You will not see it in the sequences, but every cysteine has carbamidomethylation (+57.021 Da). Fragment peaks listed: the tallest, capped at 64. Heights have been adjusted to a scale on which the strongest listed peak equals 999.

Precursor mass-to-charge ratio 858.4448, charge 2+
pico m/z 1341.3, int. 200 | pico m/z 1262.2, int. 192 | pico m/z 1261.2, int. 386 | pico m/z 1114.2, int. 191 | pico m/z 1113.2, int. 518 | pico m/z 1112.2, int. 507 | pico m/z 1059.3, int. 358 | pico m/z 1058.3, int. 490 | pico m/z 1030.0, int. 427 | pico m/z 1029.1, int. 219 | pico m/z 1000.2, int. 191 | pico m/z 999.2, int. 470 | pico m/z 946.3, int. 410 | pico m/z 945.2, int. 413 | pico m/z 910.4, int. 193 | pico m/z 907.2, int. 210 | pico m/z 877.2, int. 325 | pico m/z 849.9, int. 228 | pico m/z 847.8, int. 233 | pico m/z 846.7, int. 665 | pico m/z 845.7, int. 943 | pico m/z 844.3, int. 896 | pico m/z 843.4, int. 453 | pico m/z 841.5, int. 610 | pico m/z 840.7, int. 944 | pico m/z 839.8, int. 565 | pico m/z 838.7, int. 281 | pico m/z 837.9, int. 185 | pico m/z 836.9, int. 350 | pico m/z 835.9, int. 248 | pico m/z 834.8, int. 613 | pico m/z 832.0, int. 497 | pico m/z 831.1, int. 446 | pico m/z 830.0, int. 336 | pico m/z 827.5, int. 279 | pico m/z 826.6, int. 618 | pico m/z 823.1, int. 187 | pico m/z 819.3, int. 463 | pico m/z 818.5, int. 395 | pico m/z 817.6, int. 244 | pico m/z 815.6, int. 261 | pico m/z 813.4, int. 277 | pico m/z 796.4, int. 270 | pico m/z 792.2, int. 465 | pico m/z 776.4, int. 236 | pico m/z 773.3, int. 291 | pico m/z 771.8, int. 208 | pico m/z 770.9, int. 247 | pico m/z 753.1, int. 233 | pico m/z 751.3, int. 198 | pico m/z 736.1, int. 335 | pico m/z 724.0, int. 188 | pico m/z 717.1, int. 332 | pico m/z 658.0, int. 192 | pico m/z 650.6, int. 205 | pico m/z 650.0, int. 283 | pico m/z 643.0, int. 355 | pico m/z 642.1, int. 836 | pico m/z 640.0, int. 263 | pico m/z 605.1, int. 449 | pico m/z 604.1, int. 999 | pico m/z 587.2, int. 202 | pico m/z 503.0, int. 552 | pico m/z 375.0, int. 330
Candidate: DQVESVIDLITQEAR
Certainty: firm
Modifications: none
Mass error: +0.8 ppm
Explained intensity: 24%
Bond coverage: 6 of 14
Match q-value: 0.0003
Precursor neutral mass: 1714.875 Da
Order taken from the database: D1-V6, D8-L9, E13-R15
Ion assignments:
375.0	y3
503.0	y4
604.1	y5
605.1	y5 iso1
640.0	b6-H2O
658.0	b6
717.1	y6
753.1	b7-H2O
945.2	y8
999.2	b9
1000.2	b9 iso1
1058.3	y9
1059.3	y9 iso1
1112.2	b10
1341.3	b12

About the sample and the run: The digest was prepared with trypsin. Fragmentation technique: CID. Fragment m/z values are accurate only to about 0.5.